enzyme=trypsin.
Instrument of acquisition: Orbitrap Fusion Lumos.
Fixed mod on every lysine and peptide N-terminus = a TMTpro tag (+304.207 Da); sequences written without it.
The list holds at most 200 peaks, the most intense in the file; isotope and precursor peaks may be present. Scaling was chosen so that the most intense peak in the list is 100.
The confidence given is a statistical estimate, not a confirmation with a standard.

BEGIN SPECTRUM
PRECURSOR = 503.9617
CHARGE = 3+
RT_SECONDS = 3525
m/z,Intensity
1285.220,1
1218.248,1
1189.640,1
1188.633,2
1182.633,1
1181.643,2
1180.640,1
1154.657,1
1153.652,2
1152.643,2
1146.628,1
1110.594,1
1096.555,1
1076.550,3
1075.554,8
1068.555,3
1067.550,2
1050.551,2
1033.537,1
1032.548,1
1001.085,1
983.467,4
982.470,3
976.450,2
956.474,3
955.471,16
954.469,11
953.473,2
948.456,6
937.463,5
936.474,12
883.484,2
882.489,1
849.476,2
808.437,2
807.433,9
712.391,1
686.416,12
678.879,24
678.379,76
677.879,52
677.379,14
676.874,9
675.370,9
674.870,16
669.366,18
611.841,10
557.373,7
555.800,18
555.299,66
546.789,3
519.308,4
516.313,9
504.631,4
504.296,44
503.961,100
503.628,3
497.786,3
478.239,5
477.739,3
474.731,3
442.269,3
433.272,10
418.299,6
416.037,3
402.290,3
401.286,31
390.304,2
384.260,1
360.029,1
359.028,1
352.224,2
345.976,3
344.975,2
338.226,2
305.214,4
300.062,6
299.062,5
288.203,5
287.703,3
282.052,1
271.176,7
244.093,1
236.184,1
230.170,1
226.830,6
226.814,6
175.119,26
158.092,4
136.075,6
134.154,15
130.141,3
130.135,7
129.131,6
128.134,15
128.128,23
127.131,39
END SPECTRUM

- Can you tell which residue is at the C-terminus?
  R, arginine.

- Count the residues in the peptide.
  A total of 9 residues.

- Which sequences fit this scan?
  LREYQDIIR
Match confidence: 0.99
Not ruled out: nothing close

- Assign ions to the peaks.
  tag reporter = 127.131, tag reporter = 128.128, tag reporter = 128.134, tag reporter = 129.131, tag reporter = 130.135, tag reporter = 130.141, tag reporter = 134.154, immonium Y = 136.075, y1-NH3 = 158.092, y1 = 175.119, internal QD = 244.093, y2-NH3 = 271.176, b2^2 = 287.703, y2 = 288.203, cleaved tag = 305.214, b3^2 = 352.224, y3-NH3 = 384.260, a1 = 390.304, y3 = 401.286, y3 M+1 = 402.290, b1 = 418.299, b5^2 = 497.786, prec^3 = 503.961, prec^3 M+1 = 504.296, prec^3 M+2 = 504.631, y4 = 516.313, y8^2 = 546.789, b6^2 = 555.299, b6^2 M+1 = 555.800, b2-NH3 = 557.373, b7^2 = 611.841, b3-NH3 = 686.416, y6 = 807.433, y6 M+1 = 808.437, b4-NH3 = 849.476, y7 = 936.474, y8-NH3 = 1075.554, y8-NH3 M+1 = 1076.550

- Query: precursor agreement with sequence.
  The computed m/z is 503.9618; the error is therefore -0.2 ppm.

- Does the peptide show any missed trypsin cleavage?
  The sequence shows 1: after R2.